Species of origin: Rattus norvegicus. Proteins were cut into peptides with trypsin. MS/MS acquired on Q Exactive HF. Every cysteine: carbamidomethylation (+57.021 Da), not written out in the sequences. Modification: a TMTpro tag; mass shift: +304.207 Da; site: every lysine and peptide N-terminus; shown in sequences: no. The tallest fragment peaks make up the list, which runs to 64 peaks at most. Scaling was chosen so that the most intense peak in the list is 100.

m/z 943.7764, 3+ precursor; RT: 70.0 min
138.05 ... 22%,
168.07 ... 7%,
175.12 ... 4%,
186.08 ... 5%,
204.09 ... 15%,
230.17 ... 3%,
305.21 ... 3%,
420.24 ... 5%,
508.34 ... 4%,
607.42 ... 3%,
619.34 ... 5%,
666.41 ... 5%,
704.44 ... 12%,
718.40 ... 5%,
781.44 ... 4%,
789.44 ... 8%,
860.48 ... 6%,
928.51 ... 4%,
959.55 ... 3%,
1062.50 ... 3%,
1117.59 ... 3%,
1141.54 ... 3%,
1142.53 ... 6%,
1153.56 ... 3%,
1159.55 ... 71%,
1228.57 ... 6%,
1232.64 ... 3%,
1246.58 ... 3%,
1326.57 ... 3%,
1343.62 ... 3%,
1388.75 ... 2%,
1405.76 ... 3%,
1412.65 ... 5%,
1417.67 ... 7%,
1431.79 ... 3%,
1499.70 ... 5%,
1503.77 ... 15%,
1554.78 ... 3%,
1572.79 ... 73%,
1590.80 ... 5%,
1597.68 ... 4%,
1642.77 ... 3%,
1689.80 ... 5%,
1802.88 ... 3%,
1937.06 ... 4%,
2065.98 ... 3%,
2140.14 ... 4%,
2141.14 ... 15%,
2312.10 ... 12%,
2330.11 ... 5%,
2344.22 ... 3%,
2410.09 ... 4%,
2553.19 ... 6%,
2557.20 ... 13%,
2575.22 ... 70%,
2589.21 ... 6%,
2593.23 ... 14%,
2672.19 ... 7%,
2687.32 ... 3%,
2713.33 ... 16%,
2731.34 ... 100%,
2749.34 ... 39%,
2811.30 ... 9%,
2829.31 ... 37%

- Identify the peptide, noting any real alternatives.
  DGAAVAAVSADRDS[Phospho]PPCSGLNATSR
Certainty: 0.98
Lower-ranked matches: none

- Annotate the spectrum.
  1572.79 b14-H3PO4; 1159.55 y11; 2829.31 precursor; 1503.77 b13; 2557.20 b24-H3PO4; 2312.10 y24-H3PO4; 789.44 b6; 1228.57 y12-H3PO4; 860.48 b7; 1142.53 y11-NH3; 420.24 b1; 1499.70 y14-H3PO4; 718.40 b5; 619.34 b4; 2410.09 y24; 1597.68 y14; 175.12 y1; 305.21 tag ion; 959.55 b8; 1062.50 y10; 1232.64 b11; 1388.75 b12

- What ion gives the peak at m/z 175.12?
  The annotation at m/z 175.12 is y1, which stands for the last residue (R), charge 1+.

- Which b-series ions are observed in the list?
  b1, b4, b5, b6, b7, b8, b11, b12 and b13.

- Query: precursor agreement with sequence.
  Calculated m/z: 943.7768; error: -0.4 ppm.

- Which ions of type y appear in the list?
  y1, y10, y11, y14 and y24.